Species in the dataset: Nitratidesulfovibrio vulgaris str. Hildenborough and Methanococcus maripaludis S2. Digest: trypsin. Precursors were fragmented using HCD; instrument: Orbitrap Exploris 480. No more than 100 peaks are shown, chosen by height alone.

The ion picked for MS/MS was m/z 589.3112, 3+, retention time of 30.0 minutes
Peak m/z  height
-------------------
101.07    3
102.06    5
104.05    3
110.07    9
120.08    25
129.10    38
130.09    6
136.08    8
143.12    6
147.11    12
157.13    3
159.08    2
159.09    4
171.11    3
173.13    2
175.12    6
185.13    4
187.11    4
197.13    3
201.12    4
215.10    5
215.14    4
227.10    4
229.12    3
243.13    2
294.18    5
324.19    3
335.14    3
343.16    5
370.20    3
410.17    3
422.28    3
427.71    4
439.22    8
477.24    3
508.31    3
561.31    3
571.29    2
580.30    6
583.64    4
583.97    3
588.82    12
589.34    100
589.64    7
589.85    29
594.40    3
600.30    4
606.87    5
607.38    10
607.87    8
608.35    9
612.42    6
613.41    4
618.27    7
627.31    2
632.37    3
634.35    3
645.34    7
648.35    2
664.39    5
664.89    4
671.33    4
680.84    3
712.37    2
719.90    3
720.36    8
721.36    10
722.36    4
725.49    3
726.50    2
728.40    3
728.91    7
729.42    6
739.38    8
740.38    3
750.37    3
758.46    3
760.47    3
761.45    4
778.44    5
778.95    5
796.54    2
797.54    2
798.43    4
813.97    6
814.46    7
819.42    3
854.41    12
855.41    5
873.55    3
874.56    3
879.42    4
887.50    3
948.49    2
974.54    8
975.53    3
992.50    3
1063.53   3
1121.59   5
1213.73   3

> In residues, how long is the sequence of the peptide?
15 residues long.

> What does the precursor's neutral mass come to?
Take the m/z, subtract 1.00728, multiply what remains by 3, and you get 1764.912 Da.

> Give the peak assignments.
y1 +K at 147.11, y2 +F at 294.18, y4 +TI at 508.31, y6 +LH at 758.46, y7 +E at 887.50, y8 +S at 974.54, y9 +F at 1121.59, y9++ at 561.31, y12++ +SNT at 712.37, y14++ +DV at 819.42, b8 at 879.42, y1-H2O at 129.10, y1-NH3 at 130.09, b2-NH3 at 227.10, b6-H2O at 627.31, b12-H2O++ at 671.33, precursor-NH3+++ at 583.64, E immonium at 102.06, H immonium at 110.07, F immonium at 120.08, precursor-NH3+++ isotope at 583.97

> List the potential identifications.
KDVSNTFSELHTIFK (99%)
Probably co-isolated: KVIIGTIAVENPEIIKELSKR (4+), giving y1 at 175.12, y5 at 632.37, b7 at 725.49, y6 at 760.47, y7 at 873.55